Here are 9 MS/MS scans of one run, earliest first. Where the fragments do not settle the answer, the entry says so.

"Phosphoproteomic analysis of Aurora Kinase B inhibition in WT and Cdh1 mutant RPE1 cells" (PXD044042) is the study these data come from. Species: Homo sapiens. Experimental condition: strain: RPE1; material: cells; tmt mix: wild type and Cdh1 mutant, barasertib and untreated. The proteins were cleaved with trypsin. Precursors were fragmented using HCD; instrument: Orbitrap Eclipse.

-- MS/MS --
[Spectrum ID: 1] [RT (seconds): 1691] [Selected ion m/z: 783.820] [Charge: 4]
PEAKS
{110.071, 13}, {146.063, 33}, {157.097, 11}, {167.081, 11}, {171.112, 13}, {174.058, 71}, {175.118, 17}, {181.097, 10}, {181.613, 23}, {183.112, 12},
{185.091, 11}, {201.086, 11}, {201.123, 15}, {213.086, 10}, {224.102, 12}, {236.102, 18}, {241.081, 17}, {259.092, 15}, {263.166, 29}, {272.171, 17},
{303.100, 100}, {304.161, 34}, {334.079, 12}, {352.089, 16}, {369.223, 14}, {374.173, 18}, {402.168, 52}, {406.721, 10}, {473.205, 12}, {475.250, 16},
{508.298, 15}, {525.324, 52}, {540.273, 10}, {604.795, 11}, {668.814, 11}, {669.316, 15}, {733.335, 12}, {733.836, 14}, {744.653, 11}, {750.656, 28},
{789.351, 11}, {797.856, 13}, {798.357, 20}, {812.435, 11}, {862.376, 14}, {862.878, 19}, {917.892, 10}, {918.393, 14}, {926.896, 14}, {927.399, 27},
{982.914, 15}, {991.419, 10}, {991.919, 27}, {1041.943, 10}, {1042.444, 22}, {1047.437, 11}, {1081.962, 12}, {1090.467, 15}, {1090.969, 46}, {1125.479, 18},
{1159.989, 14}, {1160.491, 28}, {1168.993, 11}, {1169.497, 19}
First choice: [+42.0106]-MEVAEPSS[+79.9663]PTEEEEEEEEHSAEPRPR
How sure: medium
Also possible: [+42.0106]-MEVAEPS[+79.9663]SPTEEEEEEEEHSAEPRPR (very low)
These differ only in where the modification sits.
Peak labels (top candidate): 303.10 b2; 174.06 b1; 402.17 b3; 525.32 y4; 146.06 a1; 263.17 y4^2; 927.40 y15^2 13C; 1042.44 y17^2 13C; 798.36 y13^2 13C; 862.88 y14^2 13C; 374.17 a3; 241.08 int EE-H2O; 175.12 y1; 272.17 y2; 475.25 y8^2; 352.09 int PSS[+79.9663]; 259.09 int EE; 508.30 y4-NH3; 1090.47 y18^2; 982.91 y16-NH3^2; 669.32 y11^2 13C; 918.39 y15-NH3^2; 862.38 y14^2; 926.90 y15^2; 733.84 y12^2 13C; 171.11 int VA; 797.86 y13^2; 110.07 H immonium; 1081.96 y18-NH3^2; 334.08 int PSS[+79.9663]-H2O; 473.21 b4; 733.34 y12^2; 185.09 int PS; 167.08 int PS-H2O; 668.81 y11^2; 201.09 int AE; 157.10 int PS-CO; 812.44 y7; 917.89 y15-H2O^2; 1041.94 y17^2; 406.72 y7^2; 991.42 y16^2

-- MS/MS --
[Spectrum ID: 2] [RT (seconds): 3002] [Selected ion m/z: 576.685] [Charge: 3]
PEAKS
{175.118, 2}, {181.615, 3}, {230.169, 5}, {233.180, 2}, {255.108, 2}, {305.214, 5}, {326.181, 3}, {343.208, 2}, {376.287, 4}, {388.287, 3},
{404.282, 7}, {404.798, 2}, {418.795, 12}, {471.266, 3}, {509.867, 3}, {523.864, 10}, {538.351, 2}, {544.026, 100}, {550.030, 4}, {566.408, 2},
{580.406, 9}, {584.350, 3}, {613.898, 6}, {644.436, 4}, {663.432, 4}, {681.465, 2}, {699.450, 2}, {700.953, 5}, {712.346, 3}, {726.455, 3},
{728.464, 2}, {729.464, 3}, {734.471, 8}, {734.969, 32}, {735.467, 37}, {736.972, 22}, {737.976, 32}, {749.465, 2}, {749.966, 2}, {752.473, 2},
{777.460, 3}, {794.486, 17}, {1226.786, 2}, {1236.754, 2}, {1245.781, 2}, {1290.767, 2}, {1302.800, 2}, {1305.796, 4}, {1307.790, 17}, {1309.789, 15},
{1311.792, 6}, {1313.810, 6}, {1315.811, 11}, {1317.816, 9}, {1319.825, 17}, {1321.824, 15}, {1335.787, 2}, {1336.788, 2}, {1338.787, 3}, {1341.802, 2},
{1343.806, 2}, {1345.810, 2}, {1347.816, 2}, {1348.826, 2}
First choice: [+304.2071]-VK[+304.2071]PLLQVS[+79.9663]R
How sure: fairly high
Peak labels: 544.03 precursor-H3PO4^3; 794.49 y7-H3PO4; 418.80 b2^2; 523.86 b4^2; 580.41 b5^2; 404.28 b1; 613.90 y8-H3PO4^2; 305.21 tag ion; 644.44 b6^2; 376.29 a1; 584.35 y5-H3PO4; 471.27 y4-H3PO4; 343.21 y3-H3PO4; 175.12 y1; 1226.79 y8-H3PO4

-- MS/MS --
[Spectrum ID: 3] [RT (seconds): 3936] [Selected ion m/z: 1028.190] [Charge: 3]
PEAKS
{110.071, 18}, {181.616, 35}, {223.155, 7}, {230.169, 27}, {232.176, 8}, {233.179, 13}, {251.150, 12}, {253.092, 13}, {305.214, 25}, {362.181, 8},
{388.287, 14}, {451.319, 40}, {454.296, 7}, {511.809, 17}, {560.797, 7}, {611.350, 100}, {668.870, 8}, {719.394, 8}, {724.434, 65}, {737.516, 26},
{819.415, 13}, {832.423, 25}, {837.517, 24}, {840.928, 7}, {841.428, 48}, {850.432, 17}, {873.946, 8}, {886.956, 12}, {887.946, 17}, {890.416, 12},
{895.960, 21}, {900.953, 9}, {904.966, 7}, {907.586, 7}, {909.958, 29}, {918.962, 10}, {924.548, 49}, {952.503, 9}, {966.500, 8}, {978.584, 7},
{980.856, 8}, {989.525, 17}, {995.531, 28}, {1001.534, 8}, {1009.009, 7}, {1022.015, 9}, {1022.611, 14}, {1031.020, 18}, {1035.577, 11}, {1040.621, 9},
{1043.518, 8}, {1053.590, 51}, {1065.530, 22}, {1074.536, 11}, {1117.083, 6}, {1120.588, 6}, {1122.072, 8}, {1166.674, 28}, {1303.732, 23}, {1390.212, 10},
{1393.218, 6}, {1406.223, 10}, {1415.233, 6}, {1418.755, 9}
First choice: [+304.2071]-K[+304.2071]TS[+79.9663]DANETEDHLESLIC[+57.0215]K[+304.2071]
How sure: medium
Also possible: [+304.2071]-K[+304.2071]T[+79.9663]SDANETEDHLESLIC[+57.0215]K[+304.2071] (very low)
These differ only in where the modification sits.
Peak labels (top candidate): 611.35 y2; 724.43 y3; 1053.59 y6; 924.55 y5; 841.43 b10-H3PO4^2; 451.32 y1; 909.96 b11-H3PO4^2; 1166.67 y7; 995.53 precursor-H3PO4^3; 737.52 b1; 305.21 tag ion; 837.52 y4; 1303.73 y8; 1031.02 b13-H3PO4^2; 110.07 H immonium; 511.81 b4-H3PO4^2; 1022.61 b4-H3PO4; 253.09 int DH; 890.42 b10^2; 251.15 int HL; 1074.54 b14-H3PO4^2; 1035.58 y6-H2O; 1418.76 y9; 966.50 b12-H3PO4^2; 719.39 b8-H3PO4^2; 668.87 b7-H3PO4^2; 907.59 b3-H3PO4; 223.16 int HL-CO; 454.30 b3-H3PO4^2; 560.80 b4^2; 1120.59 b4

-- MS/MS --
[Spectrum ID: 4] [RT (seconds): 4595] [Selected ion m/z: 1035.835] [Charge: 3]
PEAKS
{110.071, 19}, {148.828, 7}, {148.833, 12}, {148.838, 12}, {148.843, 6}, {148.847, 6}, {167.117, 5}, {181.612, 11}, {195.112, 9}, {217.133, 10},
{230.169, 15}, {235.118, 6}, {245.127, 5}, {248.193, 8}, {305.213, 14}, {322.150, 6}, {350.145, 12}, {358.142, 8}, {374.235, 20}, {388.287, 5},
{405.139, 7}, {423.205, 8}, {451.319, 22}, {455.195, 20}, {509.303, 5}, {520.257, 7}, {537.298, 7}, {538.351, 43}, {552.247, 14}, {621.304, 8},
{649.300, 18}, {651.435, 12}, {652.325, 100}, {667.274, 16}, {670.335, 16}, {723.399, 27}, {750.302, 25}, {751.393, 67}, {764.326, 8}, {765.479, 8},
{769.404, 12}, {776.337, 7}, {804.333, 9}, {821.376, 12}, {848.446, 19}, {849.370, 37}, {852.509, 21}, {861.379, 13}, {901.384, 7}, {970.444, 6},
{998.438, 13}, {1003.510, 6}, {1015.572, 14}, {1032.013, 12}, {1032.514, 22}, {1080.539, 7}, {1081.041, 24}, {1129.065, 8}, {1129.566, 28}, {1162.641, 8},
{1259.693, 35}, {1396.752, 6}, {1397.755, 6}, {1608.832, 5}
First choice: [+304.2071]-S[+79.9663]YDVPPPPMEPDHPFYSNISK[+304.2071]
How sure: high
Peak labels: 652.33 b3-H3PO4; 751.39 b4-H3PO4; 538.35 y2; 849.37 b4; 1259.69 y8; 750.30 b3; 1032.51 y15^2 13C; 451.32 y1; 852.51 y5; 455.20 int PPME; 374.24 y4-H2O^2; 110.07 H immonium; 848.45 b5-H3PO4; 649.30 int PPPPME; 667.27 int PPMEPD; 552.25 int PPPME; 1015.57 y6; 305.21 tag ion; 651.44 y3; 1032.01 y15^2; 350.15 int PDH; 821.38 a4; 217.13 int PF-CO; 195.11 int PP; 1129.07 y17^2; 358.14 int PME; 1162.64 y7; 765.48 y4; 423.21 int PPPM; 1080.54 y16^2; 520.26 int PPPPM; 537.30 b2-H3PO4; 235.12 int HP; 1397.76 y9 13C; 1396.75 y9; 1608.83 y11; 245.13 int PF; 167.12 int PP-CO

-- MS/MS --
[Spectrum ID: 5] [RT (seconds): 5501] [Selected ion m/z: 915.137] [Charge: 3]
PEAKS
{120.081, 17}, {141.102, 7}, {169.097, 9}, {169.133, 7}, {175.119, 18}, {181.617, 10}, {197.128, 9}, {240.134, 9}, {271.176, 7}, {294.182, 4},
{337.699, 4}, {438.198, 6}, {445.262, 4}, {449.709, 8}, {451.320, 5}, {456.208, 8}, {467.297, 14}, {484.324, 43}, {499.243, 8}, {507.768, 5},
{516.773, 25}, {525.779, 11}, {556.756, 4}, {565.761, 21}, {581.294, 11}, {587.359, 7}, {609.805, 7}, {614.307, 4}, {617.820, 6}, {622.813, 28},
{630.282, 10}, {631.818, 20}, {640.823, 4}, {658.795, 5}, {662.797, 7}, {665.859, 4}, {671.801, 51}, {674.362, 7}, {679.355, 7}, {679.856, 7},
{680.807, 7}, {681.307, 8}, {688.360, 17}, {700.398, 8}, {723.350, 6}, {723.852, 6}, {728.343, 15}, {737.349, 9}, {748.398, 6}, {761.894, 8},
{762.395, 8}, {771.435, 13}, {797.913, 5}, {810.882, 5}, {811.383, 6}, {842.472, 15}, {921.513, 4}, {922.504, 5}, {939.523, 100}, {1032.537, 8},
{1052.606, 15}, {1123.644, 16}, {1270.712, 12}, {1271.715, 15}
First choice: [+304.2071]-RGS[+79.9663]SGSVDETLFALPAASEPVIR
How sure: medium
Also possible: [+304.2071]-RGSS[+79.9663]GSVDETLFALPAASEPVIR (very low)
These differ only in where the modification sits.
Peak labels (top candidate): 939.52 y9; 671.80 b10-H2O^2; 484.32 y4; 516.77 b8-H3PO4^2; 565.76 b8^2; 631.82 b10-H3PO4^2; 175.12 y1; 688.36 b11-H3PO4^2; 120.08 F immonium; 1123.64 y11; 1271.72 y12 13C; 842.47 y8; 1052.61 y10; 728.34 b11-H2O^2; 467.30 y4-NH3; 771.44 y7; 1270.71 y12; 581.29 b9-H3PO4^2; 630.28 b9^2; 169.10 int PA; 737.35 b11^2; 197.13 int PV; 240.13 int PAA; 1032.54 b8-H3PO4; 700.40 y6; 456.21 int PAASE; 762.40 b12-H3PO4^2 13C; 499.24 b7-H2O^2; 681.31 b10^2 13C; 449.71 b6-H2O^2; 761.89 b12-H3PO4^2; 271.18 y2-NH3; 680.81 b10^2; 587.36 b3-H3PO4; 169.13 int PV-CO; 141.10 int PA-CO; 811.38 b5-H2O; 810.88 b12^2; 922.50 y9-NH3; 921.51 y9-H2O; 337.70 b4-H3PO4^2; 294.18 b3-H3PO4^2; 556.76 b8-H2O^2

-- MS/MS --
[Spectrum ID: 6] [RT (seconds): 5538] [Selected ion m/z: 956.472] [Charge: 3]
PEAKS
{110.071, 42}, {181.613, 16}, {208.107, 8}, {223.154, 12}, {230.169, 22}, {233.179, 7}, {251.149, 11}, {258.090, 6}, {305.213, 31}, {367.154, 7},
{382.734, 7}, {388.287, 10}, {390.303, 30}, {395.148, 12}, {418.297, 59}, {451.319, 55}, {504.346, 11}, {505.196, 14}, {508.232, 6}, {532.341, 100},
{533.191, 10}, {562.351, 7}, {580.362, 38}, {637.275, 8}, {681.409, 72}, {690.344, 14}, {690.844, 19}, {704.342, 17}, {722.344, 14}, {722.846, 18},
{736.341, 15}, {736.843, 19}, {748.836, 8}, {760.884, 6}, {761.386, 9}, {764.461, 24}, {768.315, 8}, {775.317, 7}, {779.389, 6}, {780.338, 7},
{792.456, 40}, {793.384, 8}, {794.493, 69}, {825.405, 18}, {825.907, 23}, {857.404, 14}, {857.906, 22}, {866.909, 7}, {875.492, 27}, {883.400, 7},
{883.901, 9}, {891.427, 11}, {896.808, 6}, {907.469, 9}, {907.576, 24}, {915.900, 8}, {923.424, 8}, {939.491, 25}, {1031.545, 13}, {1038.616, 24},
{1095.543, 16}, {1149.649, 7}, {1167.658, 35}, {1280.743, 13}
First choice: [+304.2071]-INPYM[+15.9949]SS[+79.9663]PC[+57.0215]HIEMILTEK[+304.2071]
How sure: medium
Also possible: [+304.2071]-INPYM[+15.9949]S[+79.9663]SPC[+57.0215]HIEMILTEK[+304.2071] (very low)
These differ only in where the modification sits.
Peak labels (top candidate): 532.34 b2; 681.41 y3; 794.49 y4; 418.30 b1; 451.32 y1; 110.07 H immonium; 792.46 b4; 580.36 y2; 1167.66 y7; 305.21 tag ion; 390.30 a1; 875.49 b5-CH4SO; 939.49 b5; 1038.62 y6; 907.58 y5; 764.46 a4; 1095.54 b7-H3PO4; 1280.74 y8; 395.15 int PC[+57.0215]H; 223.15 int HI-CO; 251.15 int HI; 504.35 a2; 768.32 int PC[+57.0215]HIEM; 637.28 int PC[+57.0215]HIE; 1149.65 y7-H2O; 562.35 y2-H2O; 258.09 int PC[+57.0215]; 508.23 int PC[+57.0215]HI

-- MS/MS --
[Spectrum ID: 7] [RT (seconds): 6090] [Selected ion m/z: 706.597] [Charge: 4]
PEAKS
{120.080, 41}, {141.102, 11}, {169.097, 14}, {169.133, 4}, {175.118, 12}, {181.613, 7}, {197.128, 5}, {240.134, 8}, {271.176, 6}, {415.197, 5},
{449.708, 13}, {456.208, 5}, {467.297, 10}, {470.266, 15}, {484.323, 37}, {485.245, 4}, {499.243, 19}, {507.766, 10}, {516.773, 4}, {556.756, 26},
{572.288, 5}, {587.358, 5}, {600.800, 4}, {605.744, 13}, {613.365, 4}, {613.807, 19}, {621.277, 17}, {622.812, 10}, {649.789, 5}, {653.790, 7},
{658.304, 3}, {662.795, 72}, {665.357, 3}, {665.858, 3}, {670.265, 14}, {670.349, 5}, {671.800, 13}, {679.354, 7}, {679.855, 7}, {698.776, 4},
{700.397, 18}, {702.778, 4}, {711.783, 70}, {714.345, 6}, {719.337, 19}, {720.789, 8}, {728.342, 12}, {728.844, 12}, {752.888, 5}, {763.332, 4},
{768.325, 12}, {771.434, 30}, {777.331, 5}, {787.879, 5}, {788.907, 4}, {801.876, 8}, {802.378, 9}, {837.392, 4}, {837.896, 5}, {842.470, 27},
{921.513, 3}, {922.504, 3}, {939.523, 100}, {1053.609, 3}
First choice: [+304.2071]-RGS[+79.9663]SGS[+79.9663]VDETLFALPAASEPVIR
How sure: low
Also possible: [+304.2071]-RGSS[+79.9663]GS[+79.9663]VDETLFALPAASEPVIR (very low); [+304.2071]-RGS[+79.9663]S[+79.9663]GSVDETLFALPAASEPVIR (very low)
These differ only in where the modification sits.
Peak labels (top candidate): 939.52 y9; 711.78 b10-H2O^2; 120.08 F immonium; 484.32 y4; 771.43 y7; 842.47 y8; 556.76 b8-H3PO4^2; 499.24 b7-H3PO4^2; 700.40 y6; 621.28 b9-H3PO4^2; 470.27 y9^2; 670.27 b9^2; 169.10 int PA; 449.71 b6-H3PO4^2; 605.74 b8^2; 671.80 b10-H3PO4^2; 728.84 b11-H3PO4^2 13C; 728.34 b11-H3PO4^2; 175.12 y1; 768.33 b11-H2O^2; 141.10 int PA-CO; 467.30 y4-NH3; 802.38 b12-H3PO4^2 13C; 240.13 int PAA; 720.79 b10^2; 801.88 b12-H3PO4^2; 271.18 y2-NH3; 456.21 int PAASE; 587.36 b3-H3PO4; 415.20 b5^2; 837.90 b13-H3PO4^2 13C; 777.33 b11^2; 197.13 int PV; 837.39 b13-H3PO4^2; 169.13 int PV-CO; 613.37 y5; 921.51 y9-H2O; 922.50 y9-NH3

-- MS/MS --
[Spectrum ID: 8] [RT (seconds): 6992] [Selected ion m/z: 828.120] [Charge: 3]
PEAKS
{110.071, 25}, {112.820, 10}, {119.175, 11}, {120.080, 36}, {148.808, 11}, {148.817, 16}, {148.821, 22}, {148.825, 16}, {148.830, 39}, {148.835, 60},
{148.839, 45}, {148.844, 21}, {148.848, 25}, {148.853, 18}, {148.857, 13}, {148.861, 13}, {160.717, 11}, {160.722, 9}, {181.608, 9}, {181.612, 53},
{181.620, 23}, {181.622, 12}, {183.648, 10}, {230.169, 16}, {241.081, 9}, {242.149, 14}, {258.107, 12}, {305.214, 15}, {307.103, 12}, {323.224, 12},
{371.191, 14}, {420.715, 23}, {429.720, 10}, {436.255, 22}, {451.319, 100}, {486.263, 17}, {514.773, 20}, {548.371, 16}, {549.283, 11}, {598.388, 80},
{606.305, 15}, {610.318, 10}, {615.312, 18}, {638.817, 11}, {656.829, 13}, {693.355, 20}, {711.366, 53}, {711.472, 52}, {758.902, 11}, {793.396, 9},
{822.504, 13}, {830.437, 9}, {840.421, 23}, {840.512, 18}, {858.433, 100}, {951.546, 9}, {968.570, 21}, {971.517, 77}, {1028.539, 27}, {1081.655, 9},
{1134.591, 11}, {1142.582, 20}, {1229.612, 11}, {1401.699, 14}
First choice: [+304.2071]-MSSTFIGNSTAIQELFK[+304.2071]
How sure: fairly high
Peak labels: 451.32 y1; 858.43 b5; 598.39 y2; 971.52 b6; 711.37 b4; 711.47 y3; 120.08 F immonium; 1028.54 b7; 840.42 b5-H2O; 436.26 b1; 968.57 y5; 693.36 b4-H2O; 1142.58 b8; 840.51 y4; 305.21 tag ion; 1401.70 b11; 242.15 int IQ; 371.19 int IQE; 822.50 y4-H2O; 258.11 int QE; 1229.61 b9; 610.32 b3; 951.55 y5-NH3; 1081.66 y6; 830.44 a5

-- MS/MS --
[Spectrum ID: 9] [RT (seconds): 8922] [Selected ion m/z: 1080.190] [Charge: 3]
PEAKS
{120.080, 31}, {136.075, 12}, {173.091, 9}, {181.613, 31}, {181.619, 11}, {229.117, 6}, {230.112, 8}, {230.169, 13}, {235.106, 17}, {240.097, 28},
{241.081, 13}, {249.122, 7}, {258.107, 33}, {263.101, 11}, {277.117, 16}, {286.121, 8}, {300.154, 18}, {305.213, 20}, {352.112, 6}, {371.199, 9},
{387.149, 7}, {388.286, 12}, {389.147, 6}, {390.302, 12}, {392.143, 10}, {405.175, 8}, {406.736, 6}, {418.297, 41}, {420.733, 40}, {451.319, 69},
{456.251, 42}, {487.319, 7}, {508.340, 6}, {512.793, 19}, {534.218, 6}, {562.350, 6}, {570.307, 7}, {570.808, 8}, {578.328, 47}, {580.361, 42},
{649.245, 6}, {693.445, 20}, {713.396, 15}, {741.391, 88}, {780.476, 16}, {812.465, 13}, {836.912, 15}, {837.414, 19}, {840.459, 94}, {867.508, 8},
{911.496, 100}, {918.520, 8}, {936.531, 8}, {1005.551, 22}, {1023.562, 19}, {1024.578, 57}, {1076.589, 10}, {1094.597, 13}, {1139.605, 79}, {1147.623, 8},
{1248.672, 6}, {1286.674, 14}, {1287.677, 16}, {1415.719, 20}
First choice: [+304.2071]-LC[+57.0215]YVALDFEQEMATAASS[+79.9663]SSLEK[+304.2071]
How sure: medium
Also possible: [+304.2071]-LC[+57.0215]YVALDFEQEMATAAS[+79.9663]SSSLEK[+304.2071] (very low)
These differ only in where the modification sits.
Peak labels (top candidate): 911.50 b5; 840.46 b4; 741.39 b3; 1139.61 b7; 451.32 y1; 1024.58 b6; 578.33 b2; 580.36 y2; 418.30 b1; 258.11 int EQ; 120.08 F immonium; 240.10 int EQ-H2O; 305.21 tag ion; 1415.72 b9; 693.45 y3; 1023.56 y7-H3PO4; 300.15 int ALD; 235.11 int DF-CO; 1287.68 b8 13C; 277.12 int FE; 780.48 y4; 713.40 a3; 1286.67 b8; 812.47 a4; 1094.60 y8-H3PO4; 136.08 Y immonium; 390.30 a1; 263.10 int DF; 392.14 int DFE; 173.09 int AT; 867.51 y5; 405.18 int FEQ; 936.53 y6-H3PO4; 230.11 int AAS; 387.15 int EQE; 249.12 int FE-CO; 389.15 int QEM; 562.35 y2-H2O; 229.12 int LD; 534.22 int FEQE